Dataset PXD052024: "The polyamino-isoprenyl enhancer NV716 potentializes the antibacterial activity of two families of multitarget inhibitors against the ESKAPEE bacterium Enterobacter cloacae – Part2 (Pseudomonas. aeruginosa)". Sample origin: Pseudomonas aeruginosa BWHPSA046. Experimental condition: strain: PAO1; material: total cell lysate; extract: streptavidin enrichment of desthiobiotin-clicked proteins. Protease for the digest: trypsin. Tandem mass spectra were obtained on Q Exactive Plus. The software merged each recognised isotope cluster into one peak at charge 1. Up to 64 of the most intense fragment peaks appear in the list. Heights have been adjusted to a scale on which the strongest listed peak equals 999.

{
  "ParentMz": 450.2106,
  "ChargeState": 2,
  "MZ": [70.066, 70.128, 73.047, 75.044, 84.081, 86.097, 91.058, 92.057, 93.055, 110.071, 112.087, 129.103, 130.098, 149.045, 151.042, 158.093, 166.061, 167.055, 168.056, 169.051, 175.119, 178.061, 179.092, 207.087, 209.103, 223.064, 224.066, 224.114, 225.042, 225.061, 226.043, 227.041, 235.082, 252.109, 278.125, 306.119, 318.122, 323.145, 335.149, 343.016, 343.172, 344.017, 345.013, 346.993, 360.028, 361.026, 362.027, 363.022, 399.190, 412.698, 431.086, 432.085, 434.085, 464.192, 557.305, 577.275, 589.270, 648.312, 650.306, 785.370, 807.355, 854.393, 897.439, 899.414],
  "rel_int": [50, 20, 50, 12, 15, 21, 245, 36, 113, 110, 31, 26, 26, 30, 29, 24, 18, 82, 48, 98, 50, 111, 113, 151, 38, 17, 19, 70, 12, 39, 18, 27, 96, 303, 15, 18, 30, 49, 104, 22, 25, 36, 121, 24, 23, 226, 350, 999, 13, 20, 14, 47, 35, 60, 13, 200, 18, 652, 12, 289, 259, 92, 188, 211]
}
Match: GH(+57.02)ALEC(+57.02)R
Certainty: 0.45
Not ruled out: (+57.02)-GHALEC(+57.02)R, 0.40
Neutral mass: 898.407 Da
Explained peaks for the leading candidate:
86.097: imm(L/I)
110.071: imm(H)
112.087: imm(R-NH3)
158.093: y1-NH3
175.119: y1
224.114: a2
252.109: b2
318.122: y2-NH3
323.145: b3
335.149: y2
412.698: y6-H2O(2+)
464.192: y3
577.275: y4
648.312: y5
899.414: parent